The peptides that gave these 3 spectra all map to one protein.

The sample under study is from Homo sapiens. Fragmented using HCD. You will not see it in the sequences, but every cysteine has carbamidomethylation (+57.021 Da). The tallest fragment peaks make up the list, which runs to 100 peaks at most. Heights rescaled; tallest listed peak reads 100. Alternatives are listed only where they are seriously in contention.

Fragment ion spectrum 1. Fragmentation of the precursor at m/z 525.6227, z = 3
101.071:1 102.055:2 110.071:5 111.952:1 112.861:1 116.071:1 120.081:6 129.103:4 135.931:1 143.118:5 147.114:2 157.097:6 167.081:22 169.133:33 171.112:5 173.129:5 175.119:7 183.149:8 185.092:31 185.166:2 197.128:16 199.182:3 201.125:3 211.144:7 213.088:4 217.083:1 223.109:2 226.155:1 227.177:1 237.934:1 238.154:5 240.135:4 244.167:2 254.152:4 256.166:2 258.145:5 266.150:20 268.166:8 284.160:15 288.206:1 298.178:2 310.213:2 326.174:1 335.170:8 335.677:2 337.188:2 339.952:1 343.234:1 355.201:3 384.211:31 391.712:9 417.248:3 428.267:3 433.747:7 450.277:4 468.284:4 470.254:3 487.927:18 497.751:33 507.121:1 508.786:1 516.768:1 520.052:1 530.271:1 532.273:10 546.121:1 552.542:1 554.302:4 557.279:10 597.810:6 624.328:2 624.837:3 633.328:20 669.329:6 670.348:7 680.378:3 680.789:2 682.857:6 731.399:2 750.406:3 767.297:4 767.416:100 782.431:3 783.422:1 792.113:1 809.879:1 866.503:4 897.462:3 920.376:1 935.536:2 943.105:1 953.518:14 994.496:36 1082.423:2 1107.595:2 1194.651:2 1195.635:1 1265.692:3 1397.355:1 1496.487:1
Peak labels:
mz,ion
175.119,y1
417.248,y3
532.273,y4
669.329,y5
335.170,y5++
391.712,y6++
994.496,y8
497.751,y8++
597.810,y10++
633.328,y11++
682.857,y12++
487.927,y13+++
211.144,b2
310.213,b3
468.284,b5
624.328,y11-H2O++
183.149,a2
240.135,int VAS-H2O
258.145,int VAS
268.166,int PVA
298.178,int SLP
326.174,int LPD
355.201,int PVAS
102.055,imm(E)
110.071,imm(H)
Best hit: IPVASLPDLHDIER
ID confidence: 0.99

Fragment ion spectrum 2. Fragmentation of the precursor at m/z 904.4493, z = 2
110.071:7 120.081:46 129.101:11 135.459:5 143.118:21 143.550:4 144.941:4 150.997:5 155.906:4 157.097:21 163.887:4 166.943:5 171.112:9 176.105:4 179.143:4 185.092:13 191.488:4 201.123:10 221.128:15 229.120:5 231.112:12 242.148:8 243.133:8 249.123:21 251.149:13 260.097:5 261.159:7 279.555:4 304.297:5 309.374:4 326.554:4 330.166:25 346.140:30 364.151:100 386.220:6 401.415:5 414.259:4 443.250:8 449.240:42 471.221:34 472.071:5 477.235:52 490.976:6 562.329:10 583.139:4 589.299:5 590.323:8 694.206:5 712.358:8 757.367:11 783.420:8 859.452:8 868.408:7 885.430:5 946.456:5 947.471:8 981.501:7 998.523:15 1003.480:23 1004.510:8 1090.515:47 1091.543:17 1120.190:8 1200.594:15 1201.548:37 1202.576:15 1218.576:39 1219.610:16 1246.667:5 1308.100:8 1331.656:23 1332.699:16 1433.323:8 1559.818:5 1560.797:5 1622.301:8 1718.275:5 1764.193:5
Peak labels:
mz,ion
471.221,y4
712.358,y6
946.456,y8
1003.480,y9
1090.515,y10
1218.576,y11
1331.656,y12
249.123,b2
364.151,b3
477.235,b4
590.323,b5
1201.548,y11-NH3
231.112,b2-H2O
346.140,b3-H2O
221.128,a2
449.240,a4
201.123,int DL-CO
229.120,int DL
242.148,int IQ
251.149,int LH
330.166,int TDL
443.250,int TDLI
110.071,imm(H)
120.081,imm(F)
Best hit: FTDLIQSGSFQLHLDS
ID confidence: 0.99

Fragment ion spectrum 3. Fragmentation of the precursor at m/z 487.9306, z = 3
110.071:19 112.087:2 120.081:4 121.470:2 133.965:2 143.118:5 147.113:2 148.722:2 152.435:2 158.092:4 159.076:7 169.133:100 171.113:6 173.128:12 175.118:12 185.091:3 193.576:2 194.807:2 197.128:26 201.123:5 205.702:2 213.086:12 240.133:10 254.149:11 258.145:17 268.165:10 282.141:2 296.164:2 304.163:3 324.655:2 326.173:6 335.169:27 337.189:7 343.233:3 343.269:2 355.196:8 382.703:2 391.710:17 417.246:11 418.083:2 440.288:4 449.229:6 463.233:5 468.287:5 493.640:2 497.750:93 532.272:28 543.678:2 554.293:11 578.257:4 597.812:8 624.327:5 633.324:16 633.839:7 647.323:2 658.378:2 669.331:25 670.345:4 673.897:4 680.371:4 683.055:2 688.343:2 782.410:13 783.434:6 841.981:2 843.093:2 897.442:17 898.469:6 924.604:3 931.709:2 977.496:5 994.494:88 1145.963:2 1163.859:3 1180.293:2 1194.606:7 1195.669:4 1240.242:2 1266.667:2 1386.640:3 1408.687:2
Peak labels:
mz,ion
175.118,y1
304.163,y2
417.246,y3
532.272,y4
669.331,y5
335.169,y5++
782.410,y6
391.710,y6++
897.442,y7
449.229,y7++
994.494,y8
497.750,y8++
554.293,y9++
1194.606,y10
597.812,y10++
633.324,y11++
197.128,b2
268.165,b3
355.196,b4
468.287,b5
158.092,y1-NH3
382.703,y6-H2O++
624.327,y11-H2O++
337.189,b4-H2O
169.133,a2
440.288,a5
143.118,int VA-CO
159.076,int AS
171.113,int VA
173.128,int SL-CO
185.091,int PD-CO
201.123,int SL
213.086,int PD
240.133,int VAS-H2O
258.145,int VAS
326.173,int LPD
578.257,int PDLHD
110.071,imm(H)
112.087,imm(R-NH3)
Best hit: PVASLPDLHDIER
ID confidence: 0.99

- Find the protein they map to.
  Thyroglobulin (TG, P01266).